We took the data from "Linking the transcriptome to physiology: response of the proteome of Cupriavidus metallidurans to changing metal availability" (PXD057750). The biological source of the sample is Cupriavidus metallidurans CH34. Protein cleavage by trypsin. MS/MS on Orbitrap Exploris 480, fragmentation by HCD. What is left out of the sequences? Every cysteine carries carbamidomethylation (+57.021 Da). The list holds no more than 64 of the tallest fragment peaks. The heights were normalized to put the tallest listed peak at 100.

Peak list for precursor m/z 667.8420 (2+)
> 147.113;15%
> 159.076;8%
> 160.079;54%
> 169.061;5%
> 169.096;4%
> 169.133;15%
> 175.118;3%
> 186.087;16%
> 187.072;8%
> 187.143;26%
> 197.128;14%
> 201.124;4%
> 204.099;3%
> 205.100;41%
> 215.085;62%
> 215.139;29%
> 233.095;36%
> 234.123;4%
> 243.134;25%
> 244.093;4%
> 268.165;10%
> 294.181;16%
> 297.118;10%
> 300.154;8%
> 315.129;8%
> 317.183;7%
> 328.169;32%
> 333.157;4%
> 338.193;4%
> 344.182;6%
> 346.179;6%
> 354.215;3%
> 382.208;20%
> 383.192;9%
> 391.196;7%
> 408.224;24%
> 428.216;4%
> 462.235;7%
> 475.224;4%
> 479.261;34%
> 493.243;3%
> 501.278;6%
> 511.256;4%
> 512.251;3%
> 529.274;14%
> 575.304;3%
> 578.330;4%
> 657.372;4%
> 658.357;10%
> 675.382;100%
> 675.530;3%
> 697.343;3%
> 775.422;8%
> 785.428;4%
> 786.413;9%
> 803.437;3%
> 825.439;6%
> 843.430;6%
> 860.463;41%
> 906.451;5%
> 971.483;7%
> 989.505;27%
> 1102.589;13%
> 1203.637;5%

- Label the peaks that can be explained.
  147.113 = y1+ +K | 294.181 = y2+ +F | 408.224 = y3+ +N | 479.261 = y4+ +A | 578.330 = y5+ +V | 675.382 = y6+ +P | 338.193 = y6++ | 803.437 = y7+ +Q | 860.463 = y8+ +G | 989.505 = y9+ +E | 1102.589 = y10+ +L | 1203.637 = y11+ +T | 233.095 = b2+ +MT | 346.179 = b3+ +L | 475.224 = b4+ +E | 391.196 = y3-NH3+ | 462.235 = y4-NH3+ | 658.357 = y6-NH3+ | 786.413 = y7-NH3+ | 843.430 = y8-NH3+ | 215.085 = b2-H2O+ | 328.169 = b3-H2O+ | 205.100 = a2+ | 159.076 = EG-CO internal | 169.061 = EG-H2O internal | 169.133 = PV-CO internal | 186.087 = GQ internal | 187.072 = EG internal | 187.143 = TL-CO internal | 197.128 = PV internal | 215.139 = TL internal | 243.134 = LE internal | 268.165 = PVA internal | 297.118 = EGQ-H2O internal | 300.154 = LEG internal | 315.129 = EGQ internal | 333.157 = ANF internal | 344.182 = TLE internal | 382.208 = GQPV internal | 428.216 = LEGQ internal | 529.274 = PVANF internal

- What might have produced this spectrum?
  MTLEGQPVANFK
Est. probability: 99%
Also possible: none